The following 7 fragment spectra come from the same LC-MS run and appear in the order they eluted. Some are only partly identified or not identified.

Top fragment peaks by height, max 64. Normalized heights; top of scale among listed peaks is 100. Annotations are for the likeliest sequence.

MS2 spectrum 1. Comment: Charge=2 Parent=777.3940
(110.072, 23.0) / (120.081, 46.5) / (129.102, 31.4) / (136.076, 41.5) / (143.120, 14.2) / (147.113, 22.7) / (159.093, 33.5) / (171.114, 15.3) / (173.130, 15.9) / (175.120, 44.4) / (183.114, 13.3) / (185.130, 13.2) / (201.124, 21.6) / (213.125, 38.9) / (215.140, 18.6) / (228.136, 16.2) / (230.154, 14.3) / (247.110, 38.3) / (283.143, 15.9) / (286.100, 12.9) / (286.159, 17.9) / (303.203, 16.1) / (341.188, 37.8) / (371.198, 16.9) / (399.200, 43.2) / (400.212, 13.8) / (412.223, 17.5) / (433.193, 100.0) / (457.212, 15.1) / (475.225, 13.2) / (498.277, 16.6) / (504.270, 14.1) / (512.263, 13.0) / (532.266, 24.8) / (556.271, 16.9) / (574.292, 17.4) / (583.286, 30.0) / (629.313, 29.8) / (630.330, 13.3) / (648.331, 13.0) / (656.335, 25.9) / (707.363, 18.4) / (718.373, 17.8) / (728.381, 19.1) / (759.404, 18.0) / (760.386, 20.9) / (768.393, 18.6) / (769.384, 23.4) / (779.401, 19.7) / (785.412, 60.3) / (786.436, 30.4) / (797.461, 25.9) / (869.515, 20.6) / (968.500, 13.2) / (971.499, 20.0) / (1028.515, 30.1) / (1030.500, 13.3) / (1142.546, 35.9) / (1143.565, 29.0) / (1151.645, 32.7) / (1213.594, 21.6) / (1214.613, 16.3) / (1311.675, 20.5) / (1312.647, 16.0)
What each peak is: 175.120 = y(1), 498.277 = y(4), 629.313 = y(5), 728.381 = y(6), 785.412 = y(7), 971.499 = y(8), 1028.515 = y(9), 1142.546 = y(10), 1213.594 = y(11), 213.125 = b(2), 341.188 = b(3), 412.223 = b(4), 583.286 = b(6), 185.130 = a(2), 768.393 = precursor-H2O++, 110.072 = imm H, 159.093 = imm W
Candidates, best first: {"[Formyl]-LAQANGWGVMVSHR": "90%"}
Modified residues: formylation on the N-terminus

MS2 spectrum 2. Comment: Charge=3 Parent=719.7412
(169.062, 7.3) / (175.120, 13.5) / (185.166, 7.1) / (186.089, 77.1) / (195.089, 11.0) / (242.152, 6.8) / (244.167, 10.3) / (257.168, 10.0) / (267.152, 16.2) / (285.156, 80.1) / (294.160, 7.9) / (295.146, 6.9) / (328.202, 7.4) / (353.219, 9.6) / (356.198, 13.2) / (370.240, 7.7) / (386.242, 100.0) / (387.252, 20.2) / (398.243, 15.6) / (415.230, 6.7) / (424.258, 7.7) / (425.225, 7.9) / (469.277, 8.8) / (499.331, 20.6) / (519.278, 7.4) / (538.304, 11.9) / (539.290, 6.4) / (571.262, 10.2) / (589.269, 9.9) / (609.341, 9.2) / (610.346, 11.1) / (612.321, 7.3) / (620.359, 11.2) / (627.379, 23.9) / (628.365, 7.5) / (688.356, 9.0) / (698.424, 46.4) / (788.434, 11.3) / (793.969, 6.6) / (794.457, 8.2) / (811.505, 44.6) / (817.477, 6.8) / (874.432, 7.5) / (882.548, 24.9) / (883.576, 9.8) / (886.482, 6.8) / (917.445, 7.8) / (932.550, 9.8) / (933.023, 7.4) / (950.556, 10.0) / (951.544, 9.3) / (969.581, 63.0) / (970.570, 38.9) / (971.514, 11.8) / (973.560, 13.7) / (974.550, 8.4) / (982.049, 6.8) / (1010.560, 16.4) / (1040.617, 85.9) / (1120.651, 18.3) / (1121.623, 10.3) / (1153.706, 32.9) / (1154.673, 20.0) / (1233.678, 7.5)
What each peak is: 175.120 = y(1), 817.477 = y(7), 973.560 = y(9), 1120.651 = y(10), 793.969 = y(14)++, 982.049 = y(17)++, 1010.560 = y(18)++, 195.089 = b(2), 294.160 = b(3), 571.262 = b(5), 519.278 = b(9)++, 370.240 = y(3)-NH3, 698.424 = y(6)-H2O, 612.321 = b(11)-H2O++
Candidates, best first: {"HGVYNPNK[Methyl]IFGVTTLDIVR": "35%"}

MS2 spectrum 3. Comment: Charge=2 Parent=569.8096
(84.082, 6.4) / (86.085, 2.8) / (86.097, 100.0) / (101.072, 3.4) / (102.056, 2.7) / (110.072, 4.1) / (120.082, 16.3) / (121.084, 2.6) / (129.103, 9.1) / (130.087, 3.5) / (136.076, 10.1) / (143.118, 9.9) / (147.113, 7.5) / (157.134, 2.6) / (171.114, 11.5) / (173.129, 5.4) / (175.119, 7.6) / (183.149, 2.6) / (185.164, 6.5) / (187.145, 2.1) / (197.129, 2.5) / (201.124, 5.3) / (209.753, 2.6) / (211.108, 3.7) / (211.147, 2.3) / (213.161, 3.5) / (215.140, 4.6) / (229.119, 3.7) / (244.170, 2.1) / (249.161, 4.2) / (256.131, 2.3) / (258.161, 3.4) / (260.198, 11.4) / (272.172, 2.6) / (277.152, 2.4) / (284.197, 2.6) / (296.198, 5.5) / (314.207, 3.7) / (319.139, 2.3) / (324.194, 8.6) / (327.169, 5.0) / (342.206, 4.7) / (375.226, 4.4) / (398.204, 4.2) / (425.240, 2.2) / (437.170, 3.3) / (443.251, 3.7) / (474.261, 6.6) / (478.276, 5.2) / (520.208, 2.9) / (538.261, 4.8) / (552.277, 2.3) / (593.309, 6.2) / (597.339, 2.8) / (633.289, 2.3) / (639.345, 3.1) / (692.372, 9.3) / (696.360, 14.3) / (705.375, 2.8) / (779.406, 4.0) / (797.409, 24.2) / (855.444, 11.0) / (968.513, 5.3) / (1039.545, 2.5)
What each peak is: 147.113 = y(1), 260.198 = y(2), 375.226 = y(3), 696.360 = y(6), 797.409 = y(7), 229.119 = b(2), 342.206 = b(3), 443.251 = b(4), 129.103 = y(1)-H2O, 130.087 = y(1)-NH3, 211.108 = b(2)-H2O, 324.194 = b(3)-H2O, 425.240 = b(4)-H2O, 201.124 = a(2), 314.207 = a(3), 187.145 = IT-CO internal, 197.129 = IT-H2O internal, 215.140 = IT internal, 437.170 = GTYD internal, 84.082 = imm K-NH3, 86.097 = imm L/I, 136.076 = imm Y
Candidates, best first: {"[Formyl]-LSITGTYDLK": "85%"}
Modified residues: formylation on the N-terminus

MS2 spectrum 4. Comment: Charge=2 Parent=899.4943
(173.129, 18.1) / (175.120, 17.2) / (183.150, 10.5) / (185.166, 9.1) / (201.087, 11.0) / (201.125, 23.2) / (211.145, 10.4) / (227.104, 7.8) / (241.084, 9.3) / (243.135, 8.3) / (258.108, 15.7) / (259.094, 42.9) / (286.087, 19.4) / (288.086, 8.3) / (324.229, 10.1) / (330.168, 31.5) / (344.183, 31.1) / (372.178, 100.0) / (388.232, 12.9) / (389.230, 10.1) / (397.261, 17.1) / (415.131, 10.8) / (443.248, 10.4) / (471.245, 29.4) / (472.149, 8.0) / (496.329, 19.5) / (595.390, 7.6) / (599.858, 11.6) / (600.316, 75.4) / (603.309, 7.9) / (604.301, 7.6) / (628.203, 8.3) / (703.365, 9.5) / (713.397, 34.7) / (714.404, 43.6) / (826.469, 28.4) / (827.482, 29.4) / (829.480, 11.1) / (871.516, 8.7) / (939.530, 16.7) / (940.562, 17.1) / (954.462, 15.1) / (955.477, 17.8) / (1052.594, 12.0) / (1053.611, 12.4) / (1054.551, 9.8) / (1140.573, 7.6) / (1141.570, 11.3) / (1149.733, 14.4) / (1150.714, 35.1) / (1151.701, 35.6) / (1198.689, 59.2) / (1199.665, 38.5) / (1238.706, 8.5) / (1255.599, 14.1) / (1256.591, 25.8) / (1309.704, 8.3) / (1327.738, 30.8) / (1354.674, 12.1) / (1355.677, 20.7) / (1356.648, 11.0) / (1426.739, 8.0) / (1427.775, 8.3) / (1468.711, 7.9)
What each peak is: 397.261 = y(3), 496.329 = y(4), 595.390 = y(5), 1198.689 = y(10), 1327.738 = y(11), 259.094 = b(2), 372.178 = b(3), 471.245 = b(4), 1309.704 = y(11)-H2O, 241.084 = b(2)-H2O, 344.183 = a(3), 604.301 = PTEYL internal, 703.365 = PTEYLV internal
Candidates, best first: {"[Formyl]-TELVEPTEYLVVHLK": "80%", "T[Formyl]ELVEPTEYLVVHLK": "5%"}
These differ only in where the modification sits.

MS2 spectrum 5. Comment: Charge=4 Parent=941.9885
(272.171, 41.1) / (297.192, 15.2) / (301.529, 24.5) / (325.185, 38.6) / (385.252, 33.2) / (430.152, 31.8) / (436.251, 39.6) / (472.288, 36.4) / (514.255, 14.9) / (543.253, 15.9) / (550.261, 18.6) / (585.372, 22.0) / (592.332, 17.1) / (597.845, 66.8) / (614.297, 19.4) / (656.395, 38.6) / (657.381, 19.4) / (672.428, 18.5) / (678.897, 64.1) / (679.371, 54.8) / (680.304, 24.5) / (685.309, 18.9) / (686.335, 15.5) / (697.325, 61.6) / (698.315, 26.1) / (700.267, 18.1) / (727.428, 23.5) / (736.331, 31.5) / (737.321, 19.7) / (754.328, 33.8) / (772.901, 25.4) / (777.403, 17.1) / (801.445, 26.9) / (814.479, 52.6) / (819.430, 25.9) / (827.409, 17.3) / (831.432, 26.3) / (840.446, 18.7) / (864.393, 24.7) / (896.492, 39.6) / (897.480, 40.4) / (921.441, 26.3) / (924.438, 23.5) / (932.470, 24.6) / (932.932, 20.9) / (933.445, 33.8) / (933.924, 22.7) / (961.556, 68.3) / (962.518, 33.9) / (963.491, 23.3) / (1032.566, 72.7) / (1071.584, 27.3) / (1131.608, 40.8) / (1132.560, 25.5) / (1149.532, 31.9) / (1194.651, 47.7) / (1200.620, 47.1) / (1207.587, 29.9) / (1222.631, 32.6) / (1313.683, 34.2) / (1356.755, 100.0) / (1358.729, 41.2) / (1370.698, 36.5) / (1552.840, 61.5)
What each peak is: 272.171 = y(2), 385.252 = y(3), 472.288 = y(4), 585.372 = y(5), 814.479 = y(8), 961.556 = y(9), 1032.566 = y(10), 1356.755 = y(13), 678.897 = y(13)++, 896.492 = y(18)++, 430.152 = b(4), 697.325 = b(7), 754.328 = b(8), 1222.631 = y(25)-H2O++, 736.331 = b(8)-H2O, 737.321 = b(8)-NH3, 325.185 = VPQ internal, 436.251 = PAAPV internal, 550.261 = PP[Oxidation]GPQG internal
Candidates, best first: {"DGQEGPIGPP[Oxidation]GPQGEQGVEGAPAAPVPQVAFSAALSLPR": "35%"}

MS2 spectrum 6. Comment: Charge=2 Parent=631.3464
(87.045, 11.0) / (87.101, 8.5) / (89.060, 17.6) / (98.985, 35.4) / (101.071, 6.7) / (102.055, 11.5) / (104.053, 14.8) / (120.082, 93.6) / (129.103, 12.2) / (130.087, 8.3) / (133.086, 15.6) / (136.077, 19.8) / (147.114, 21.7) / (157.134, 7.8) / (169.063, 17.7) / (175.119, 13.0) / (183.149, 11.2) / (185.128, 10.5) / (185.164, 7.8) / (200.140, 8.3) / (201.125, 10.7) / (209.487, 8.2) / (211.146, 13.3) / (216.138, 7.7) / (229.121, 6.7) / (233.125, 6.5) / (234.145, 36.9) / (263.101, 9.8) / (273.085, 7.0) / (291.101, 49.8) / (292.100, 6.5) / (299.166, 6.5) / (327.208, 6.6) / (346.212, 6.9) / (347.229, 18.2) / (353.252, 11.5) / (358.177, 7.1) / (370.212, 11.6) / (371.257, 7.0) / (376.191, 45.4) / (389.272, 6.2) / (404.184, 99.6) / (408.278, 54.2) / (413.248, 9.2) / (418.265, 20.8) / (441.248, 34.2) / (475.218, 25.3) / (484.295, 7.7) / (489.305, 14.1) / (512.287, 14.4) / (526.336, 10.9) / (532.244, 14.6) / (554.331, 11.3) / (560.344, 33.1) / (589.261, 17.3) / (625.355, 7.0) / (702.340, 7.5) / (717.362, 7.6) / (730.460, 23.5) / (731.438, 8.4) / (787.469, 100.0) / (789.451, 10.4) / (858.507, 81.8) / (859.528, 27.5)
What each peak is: 147.114 = y(1), 234.145 = y(2), 347.229 = y(3), 418.265 = y(4), 489.305 = y(5), 560.344 = y(6), 730.460 = y(8), 787.469 = y(9), 858.507 = y(10), 291.101 = b(2), 404.184 = b(3), 475.218 = b(4), 532.244 = b(5), 589.261 = b(6), 702.340 = b(7), 129.103 = y(1)-H2O, 130.087 = y(1)-NH3, 216.138 = y(2)-H2O, 273.085 = b(2)-H2O, 263.101 = a(2), 376.191 = a(3), 157.134 = LA-CO internal, 185.128 = LA internal, 201.125 = IS internal, 120.082 = imm F
Candidates, best first: {"[Formyl]-DFLAGGIAAAISK": "90%"}
Modified residues: formylation on the N-terminus

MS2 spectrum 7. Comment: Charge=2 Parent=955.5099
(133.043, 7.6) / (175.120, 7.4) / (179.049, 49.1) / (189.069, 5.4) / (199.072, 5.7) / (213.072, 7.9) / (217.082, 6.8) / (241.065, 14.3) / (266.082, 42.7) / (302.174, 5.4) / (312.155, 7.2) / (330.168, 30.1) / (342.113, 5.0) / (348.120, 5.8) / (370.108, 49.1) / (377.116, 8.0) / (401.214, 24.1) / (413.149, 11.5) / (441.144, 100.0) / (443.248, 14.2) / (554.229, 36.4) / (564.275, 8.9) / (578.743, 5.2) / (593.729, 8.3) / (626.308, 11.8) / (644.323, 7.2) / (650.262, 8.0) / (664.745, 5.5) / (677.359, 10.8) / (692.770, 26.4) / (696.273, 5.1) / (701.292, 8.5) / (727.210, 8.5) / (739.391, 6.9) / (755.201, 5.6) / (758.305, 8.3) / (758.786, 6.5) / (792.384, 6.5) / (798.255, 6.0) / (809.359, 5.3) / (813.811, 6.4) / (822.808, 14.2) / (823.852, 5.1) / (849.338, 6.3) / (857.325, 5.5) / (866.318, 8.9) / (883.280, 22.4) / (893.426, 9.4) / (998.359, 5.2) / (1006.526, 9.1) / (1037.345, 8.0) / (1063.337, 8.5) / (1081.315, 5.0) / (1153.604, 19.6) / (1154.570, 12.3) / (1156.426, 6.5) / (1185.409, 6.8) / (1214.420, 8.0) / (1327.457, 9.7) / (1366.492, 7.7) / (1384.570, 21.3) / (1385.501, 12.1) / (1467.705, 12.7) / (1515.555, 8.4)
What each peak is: 175.120 = y(1), 401.214 = y(3), 564.275 = y(4), 677.359 = y(5), 792.384 = y(6), 893.426 = y(7), 1006.526 = y(8), 1153.604 = y(9), 217.082 = b(2), 330.168 = b(3), 443.248 = b(4), 644.323 = b(6), 199.072 = b(2)-H2O, 312.155 = b(3)-H2O, 626.308 = b(6)-H2O, 739.391 = b(7)-H2O, 302.174 = a(3)
Candidates, best first: {"[Formyl]-STLINSLFLTDLYPER": "85%"}
Modified residues: formylation on the N-terminus

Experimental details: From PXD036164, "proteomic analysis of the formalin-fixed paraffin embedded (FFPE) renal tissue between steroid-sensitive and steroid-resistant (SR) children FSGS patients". The sample was taken from Homo sapiens. Recorded for this sample: material: kidney biopsy, formalin-fixed paraffin-embedded; clinical group: focal segmental glomerulosclerosis (children). Peptides were produced with trypsin as the protease. Tandem mass spectra were obtained on Q Exactive HF by means of HCD fragmentation.